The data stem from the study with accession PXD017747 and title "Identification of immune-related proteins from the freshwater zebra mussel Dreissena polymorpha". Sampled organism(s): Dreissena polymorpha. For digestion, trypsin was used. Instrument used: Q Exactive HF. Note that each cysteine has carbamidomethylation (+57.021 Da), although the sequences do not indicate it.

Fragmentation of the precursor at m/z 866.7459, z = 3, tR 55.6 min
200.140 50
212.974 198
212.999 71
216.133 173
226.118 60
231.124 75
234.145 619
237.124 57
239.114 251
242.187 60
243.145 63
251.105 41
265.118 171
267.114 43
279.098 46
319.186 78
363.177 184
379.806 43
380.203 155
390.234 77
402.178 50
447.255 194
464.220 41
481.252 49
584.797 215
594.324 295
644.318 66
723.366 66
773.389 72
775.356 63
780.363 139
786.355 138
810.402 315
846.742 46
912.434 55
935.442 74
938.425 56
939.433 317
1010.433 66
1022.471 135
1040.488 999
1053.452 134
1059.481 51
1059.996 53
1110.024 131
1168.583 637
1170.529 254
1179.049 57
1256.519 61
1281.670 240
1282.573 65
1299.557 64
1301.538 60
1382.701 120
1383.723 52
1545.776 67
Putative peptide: AK(+43.01)HTYMYDYTIKTESEFGGVSK (75%) or (+43.01)-AKHTYMYDYTIKTESEFGGVSK (15%)
From protein: Vitellogenin domain-containing protein (DPMN_192633, A0A9D4BFA6)
Position in protein: 47-68
Measured neutral mass: 2597.216 Da
Peak identities, taking the likeliest candidate: [(216.133, "y(2)-H2O"), (226.118, "b(2)-NH3"), (234.145, "y(2)"), (237.124, "internal TY-CO"), (239.114, "internal HT"), (242.187, "internal IK"), (243.145, "b(2)"), (265.118, "internal TY"), (279.098, "internal YD"), (363.177, "b(3)-NH3"), (380.203, "b(3)"), (390.234, "y(4)"), (402.178, "internal HTY"), (447.255, "y(5)"), (464.220, "b(4)-NH3"), (481.252, "b(4)"), (584.797, "y(11)^2"), (594.324, "y(6)"), (644.318, "b(5)"), (723.366, "y(7)"), (773.389, "y(14)^2"), (775.356, "b(6)"), (810.402, "y(8)"), (912.434, "y(16)^2"), (938.425, "b(7)"), (939.433, "y(9)"), (1022.471, "y(10)-H2O"), (1040.488, "y(10)"), (1053.452, "b(8)"), (1059.481, "y(18)^2"), (1110.024, "y(19)^2"), (1168.583, "y(11)"), (1281.670, "y(12)"), (1299.557, "b(10)-H2O"), (1382.701, "y(13)"), (1545.776, "y(14)")]